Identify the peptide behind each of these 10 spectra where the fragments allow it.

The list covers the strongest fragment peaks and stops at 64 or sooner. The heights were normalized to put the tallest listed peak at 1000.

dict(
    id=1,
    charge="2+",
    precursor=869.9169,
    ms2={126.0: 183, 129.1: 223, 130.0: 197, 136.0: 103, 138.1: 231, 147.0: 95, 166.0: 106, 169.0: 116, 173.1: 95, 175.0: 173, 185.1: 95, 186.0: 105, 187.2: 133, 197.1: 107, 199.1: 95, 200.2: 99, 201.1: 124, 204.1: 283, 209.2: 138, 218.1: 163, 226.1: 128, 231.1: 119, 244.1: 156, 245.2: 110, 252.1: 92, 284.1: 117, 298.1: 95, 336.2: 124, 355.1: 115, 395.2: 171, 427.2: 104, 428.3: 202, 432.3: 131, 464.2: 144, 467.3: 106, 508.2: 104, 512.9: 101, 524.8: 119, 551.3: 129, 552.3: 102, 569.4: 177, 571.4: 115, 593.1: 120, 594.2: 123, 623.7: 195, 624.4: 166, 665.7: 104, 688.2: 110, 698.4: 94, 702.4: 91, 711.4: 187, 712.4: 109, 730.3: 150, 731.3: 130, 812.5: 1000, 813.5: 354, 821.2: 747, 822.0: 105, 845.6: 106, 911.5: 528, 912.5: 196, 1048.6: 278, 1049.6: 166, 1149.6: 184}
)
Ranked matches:
* (-17.03)-QSLT(+79.97)PTHVTAAHAVSR - fairly confident, 95%
Modifications: ammonia loss on the N-terminus and phosphorylation on T4 | Calculated mass: 1737.8199 Da | Protein: Mitogen-activated protein kinase kinase kinase 10 (Map3k10, Q66L42) | Residues: 796-811
Fragment ions: 175.0 [y1], 432.3 [y4], 569.4 [y5], 711.4 [y7], 812.5 [y8], 911.5 [y9], 1048.6 [y10], 524.8 [y10++], 1149.6 [y11], 199.1 [b2], 551.3 [y5-H2O], 395.2 [b4-H3PO4], 730.3 [b7-H3PO4], 284.1 [a3], 821.2 [precursor-H3PO4++], 712.4 [y7 M+1], 813.5 [y8 M+1], 912.5 [y9 M+1], 1049.6 [y10 M+1]

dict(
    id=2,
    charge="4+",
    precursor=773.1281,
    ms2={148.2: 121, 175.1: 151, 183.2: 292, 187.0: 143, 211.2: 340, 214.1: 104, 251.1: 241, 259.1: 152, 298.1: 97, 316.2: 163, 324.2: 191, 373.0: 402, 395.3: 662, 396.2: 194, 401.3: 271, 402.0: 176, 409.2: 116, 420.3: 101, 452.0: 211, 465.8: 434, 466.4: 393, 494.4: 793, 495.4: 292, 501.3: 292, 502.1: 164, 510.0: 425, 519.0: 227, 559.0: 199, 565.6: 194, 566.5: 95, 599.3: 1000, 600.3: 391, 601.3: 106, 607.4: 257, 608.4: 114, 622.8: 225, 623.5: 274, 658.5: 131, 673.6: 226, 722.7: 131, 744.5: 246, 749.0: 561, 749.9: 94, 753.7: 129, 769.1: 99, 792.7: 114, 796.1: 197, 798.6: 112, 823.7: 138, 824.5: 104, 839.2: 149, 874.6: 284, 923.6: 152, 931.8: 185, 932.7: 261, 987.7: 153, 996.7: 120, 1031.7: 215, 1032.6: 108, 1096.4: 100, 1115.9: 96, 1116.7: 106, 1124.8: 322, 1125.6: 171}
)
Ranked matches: none found

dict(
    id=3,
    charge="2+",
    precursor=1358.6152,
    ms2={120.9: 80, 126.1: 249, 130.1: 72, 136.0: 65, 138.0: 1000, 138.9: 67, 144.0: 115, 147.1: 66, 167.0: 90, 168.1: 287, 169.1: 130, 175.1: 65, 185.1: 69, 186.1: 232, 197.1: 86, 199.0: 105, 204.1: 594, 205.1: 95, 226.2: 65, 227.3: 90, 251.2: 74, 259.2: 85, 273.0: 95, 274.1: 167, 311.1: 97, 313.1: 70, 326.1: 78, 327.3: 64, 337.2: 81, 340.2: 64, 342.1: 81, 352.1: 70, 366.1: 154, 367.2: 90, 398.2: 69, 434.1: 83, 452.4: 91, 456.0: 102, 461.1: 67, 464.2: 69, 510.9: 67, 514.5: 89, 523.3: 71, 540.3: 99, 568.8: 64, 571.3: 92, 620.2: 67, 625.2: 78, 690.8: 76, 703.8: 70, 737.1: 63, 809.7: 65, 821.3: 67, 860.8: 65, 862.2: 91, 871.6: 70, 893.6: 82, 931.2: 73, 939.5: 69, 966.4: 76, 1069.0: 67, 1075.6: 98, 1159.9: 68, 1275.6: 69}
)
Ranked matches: not identified

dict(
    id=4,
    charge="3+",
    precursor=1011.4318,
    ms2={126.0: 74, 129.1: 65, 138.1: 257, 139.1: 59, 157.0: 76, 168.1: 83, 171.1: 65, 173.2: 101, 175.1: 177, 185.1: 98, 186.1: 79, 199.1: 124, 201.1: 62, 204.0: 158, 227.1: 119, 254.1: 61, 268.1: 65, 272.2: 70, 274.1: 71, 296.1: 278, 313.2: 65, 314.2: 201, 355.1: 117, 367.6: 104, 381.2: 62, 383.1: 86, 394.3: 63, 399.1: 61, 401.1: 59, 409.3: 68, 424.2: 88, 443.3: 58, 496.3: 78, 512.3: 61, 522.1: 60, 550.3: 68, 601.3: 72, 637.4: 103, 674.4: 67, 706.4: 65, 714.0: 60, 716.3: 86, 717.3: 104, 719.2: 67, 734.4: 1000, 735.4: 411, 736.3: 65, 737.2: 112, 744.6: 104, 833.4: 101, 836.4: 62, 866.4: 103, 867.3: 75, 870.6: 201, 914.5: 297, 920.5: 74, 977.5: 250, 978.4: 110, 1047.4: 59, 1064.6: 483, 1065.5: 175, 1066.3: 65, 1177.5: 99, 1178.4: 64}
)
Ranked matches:
* (-18.01)-EDKS(+79.97)PSEESTTTTSPESISGSVPSSGSSGR - fairly confident, 85%
Modifications: dehydration on the N-terminus and phosphorylation on S4 | Calculated mass: 3031.2779 Da | Protein: UV excision repair protein RAD23 homolog A (Rad23a, P54726) | Residues: 120-149
Fragment ions: 175.1 [y1], 550.3 [y6], 637.4 [y7], 734.4 [y8], 367.6 [y8++], 833.4 [y9], 920.5 [y10], 977.5 [y11], 1064.6 [y12], 1177.5 [y13], 227.1 [b2], 355.1 [b3], 522.1 [b4], 706.4 [b6], 716.3 [y8-H2O], 717.3 [y8-NH3], 424.2 [b4-H3PO4], 601.3 [b5-H2O], 866.4 [b8-H3PO4], 199.1 [a2], 735.4 [y8 M+1], 978.4 [y11 M+1], 1065.5 [y12 M+1], 1178.4 [y13 M+1]

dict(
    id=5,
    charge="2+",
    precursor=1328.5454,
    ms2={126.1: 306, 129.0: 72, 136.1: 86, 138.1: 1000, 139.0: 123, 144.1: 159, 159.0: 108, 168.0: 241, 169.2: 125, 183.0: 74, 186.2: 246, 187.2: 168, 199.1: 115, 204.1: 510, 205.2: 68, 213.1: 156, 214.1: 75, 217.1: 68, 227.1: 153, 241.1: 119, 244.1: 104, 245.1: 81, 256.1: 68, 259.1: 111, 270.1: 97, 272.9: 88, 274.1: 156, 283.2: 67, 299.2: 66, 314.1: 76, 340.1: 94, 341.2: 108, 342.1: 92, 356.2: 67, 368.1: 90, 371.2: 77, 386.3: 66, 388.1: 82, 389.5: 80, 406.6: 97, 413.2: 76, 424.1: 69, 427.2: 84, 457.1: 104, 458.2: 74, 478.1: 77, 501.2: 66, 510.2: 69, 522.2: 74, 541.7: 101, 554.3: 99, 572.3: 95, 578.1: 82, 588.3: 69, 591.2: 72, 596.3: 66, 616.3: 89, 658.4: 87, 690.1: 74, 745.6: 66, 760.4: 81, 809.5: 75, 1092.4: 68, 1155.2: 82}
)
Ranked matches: no peptide assigned

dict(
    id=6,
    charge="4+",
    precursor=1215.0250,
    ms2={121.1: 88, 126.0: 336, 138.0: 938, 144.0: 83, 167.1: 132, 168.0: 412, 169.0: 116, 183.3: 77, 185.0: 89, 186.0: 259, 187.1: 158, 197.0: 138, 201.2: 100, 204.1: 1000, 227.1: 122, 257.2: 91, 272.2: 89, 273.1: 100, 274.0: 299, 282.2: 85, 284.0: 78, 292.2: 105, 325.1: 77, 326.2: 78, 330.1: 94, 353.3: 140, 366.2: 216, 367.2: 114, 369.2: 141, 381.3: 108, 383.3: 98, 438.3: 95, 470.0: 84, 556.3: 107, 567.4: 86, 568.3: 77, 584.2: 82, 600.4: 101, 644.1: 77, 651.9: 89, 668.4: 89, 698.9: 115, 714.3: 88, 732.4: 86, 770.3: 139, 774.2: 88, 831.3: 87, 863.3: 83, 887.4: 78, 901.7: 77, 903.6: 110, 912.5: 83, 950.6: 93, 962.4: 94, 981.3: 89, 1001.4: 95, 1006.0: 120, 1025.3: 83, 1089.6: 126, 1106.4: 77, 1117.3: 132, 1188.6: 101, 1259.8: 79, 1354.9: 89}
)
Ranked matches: none found

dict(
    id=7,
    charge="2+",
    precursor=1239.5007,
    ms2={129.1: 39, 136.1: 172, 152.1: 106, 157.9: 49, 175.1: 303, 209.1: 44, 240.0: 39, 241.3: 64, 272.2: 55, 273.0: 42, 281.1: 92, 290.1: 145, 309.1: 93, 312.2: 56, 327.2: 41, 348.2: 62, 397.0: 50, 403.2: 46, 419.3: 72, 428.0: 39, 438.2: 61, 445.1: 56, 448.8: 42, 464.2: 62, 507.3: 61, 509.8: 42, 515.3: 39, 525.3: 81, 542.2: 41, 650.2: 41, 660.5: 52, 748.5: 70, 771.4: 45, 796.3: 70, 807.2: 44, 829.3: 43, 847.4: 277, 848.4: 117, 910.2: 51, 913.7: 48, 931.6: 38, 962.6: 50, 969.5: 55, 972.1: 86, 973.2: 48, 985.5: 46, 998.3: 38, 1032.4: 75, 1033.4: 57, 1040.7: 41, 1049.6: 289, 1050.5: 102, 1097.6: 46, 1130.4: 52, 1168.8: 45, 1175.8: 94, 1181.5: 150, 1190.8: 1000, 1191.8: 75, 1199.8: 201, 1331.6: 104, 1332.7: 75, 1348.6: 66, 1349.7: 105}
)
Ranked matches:
* (-17.03)-QGS(+79.97)AESYTSRPSDSDVSLEEDR - tentative, 40%
* (-17.03)-QGSAESY(+79.97)TSRPSDSDVSLEEDR - doubtful, 25%
* (-17.03)-QGSAESYT(+79.97)SRPSDSDVSLEEDR - doubtful, 10%
* (-17.03)-QGSAES(+79.97)YTSRPSDSDVSLEEDR - doubtful, 10%
Protein: Voltage-dependent L-type calcium channel subunit beta-1 (Cacnb1, Q8R3Z5) | Residues: 57-78
Fragment ions for the first candidate: 175.1 [y1], 290.1 [y2], 419.3 [y3], 748.5 [y6], 847.4 [y7], 962.6 [y8], 1049.6 [y9], 1348.6 [y12], 972.1 [y17++], 1130.4 [b10], 272.2 [y2-H2O], 152.1 [b2-NH3], 309.1 [b4-H3PO4], 438.2 [b5-H3PO4], 525.3 [b6-H3PO4], 1032.4 [b10-H3PO4], 1331.6 [b13-H3PO4 or y12-NH3], 1190.8 [precursor-H3PO4++], 136.1 [immonium Y], 848.4 [y7 M+1], 1033.4 [b10-H3PO4 M+1], 1050.5 [y9 M+1]

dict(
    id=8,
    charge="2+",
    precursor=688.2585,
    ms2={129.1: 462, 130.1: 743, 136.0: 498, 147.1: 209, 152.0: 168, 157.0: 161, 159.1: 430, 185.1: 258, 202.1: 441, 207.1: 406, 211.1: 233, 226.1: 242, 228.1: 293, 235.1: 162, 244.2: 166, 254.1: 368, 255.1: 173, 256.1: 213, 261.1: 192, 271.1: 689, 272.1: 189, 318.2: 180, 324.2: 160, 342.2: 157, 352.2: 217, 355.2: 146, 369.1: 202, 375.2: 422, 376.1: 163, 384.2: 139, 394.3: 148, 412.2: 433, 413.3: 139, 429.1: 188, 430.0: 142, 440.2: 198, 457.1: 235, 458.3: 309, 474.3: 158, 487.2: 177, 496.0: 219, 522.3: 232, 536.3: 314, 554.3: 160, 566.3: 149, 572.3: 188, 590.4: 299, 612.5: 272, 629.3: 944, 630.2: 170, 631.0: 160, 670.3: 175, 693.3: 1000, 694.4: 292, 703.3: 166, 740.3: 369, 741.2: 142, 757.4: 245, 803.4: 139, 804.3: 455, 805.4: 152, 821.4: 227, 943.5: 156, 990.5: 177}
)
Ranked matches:
* SNS(+79.97)WQGNM(+15.99)GGNK - fairly confident, 85%
* S(+79.97)NSWQGNM(+15.99)GGNK - doubtful, 10%
Modifications: phosphorylation on S3 and oxidation on M8 | Calculated mass: 1374.5024 Da | Protein: Disintegrin and metalloproteinase domain-containing protein 22 (Adam22, Q9R1V6) | Residues: 830-841
Fragment ions for the first candidate: 147.1 [y1], 261.1 [y2], 318.2 [y3], 375.2 [y4], 522.3 [y5], 693.3 [y7], 821.4 [y8], 202.1 [b2], 369.1 [b3], 740.3 [b6], 129.1 [y1-H2O], 244.2 [y2-NH3], 990.5 [y9-NH3], 185.1 [b2-NH3], 271.1 [b3-H3PO4], 352.2 [b3-NH3], 457.1 [b4-H3PO4], 159.1 [immonium W], 694.4 [y7 M+1], 741.2 [b6 M+1]

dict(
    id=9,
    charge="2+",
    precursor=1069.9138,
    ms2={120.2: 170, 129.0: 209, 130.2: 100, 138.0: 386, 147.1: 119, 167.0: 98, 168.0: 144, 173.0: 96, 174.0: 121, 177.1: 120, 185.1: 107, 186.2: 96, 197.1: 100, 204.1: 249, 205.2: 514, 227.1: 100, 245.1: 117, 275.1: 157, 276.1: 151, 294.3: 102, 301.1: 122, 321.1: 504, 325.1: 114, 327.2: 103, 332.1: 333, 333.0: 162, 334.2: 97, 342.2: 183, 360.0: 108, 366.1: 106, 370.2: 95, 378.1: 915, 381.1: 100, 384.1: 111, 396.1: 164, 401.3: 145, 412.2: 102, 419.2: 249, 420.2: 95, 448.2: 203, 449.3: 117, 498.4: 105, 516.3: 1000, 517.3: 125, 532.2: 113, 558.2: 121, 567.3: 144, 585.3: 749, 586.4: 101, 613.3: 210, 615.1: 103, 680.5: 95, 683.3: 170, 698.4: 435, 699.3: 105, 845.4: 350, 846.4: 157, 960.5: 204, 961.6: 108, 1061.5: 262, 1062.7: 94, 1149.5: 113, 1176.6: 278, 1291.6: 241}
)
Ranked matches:
* (+42.01)-MFGAGDEDDTDFLS(+79.97)PSGGAK - confident, 98%
Modifications: acetylation on the N-terminus and phosphorylation on S14 | Calculated mass: 2137.8187 Da | Protein: FK506-binding protein 15 (Fkbp15, Q6P9Q6) | Residues: 1-20
Fragment ions: 147.1 [y1], 275.1 [y3], 332.1 [y4], 419.2 [y5], 516.3 [y6], 683.3 [y7], 174.0 [b1], 321.1 [b2], 378.1 [b3], 129.0 [y1-H2O], 585.3 [y7-H3PO4], 698.4 [y8-H3PO4], 845.4 [y9-H3PO4], 960.5 [y10-H3PO4], 1291.6 [y13-H3PO4], 420.2 [y5 M+1], 517.3 [y6 M+1], 586.4 [y7-H3PO4 M+1], 699.3 [y8-H3PO4 M+1], 846.4 [y9-H3PO4 M+1], 961.6 [y10-H3PO4 M+1]

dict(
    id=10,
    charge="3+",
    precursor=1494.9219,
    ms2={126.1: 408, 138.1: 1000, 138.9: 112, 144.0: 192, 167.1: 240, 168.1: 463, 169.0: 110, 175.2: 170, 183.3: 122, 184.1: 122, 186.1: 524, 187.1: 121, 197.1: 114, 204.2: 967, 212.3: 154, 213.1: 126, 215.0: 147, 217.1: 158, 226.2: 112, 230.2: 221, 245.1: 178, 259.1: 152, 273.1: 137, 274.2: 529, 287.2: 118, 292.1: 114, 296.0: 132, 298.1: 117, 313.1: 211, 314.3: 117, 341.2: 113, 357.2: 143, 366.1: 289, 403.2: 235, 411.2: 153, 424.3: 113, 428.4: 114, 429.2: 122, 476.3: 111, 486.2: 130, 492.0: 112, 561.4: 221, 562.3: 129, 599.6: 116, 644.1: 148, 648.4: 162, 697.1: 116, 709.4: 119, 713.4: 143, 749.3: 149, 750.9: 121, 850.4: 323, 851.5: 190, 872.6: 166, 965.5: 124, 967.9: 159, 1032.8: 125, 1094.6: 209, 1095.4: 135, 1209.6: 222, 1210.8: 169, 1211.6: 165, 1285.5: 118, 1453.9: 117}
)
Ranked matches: not identified

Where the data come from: The sample comes from Mus musculus. The experiment used Orbitrap Fusion Lumos as its mass spectrometer. Fragment masses are of low resolution, good to about 0.5 m/z.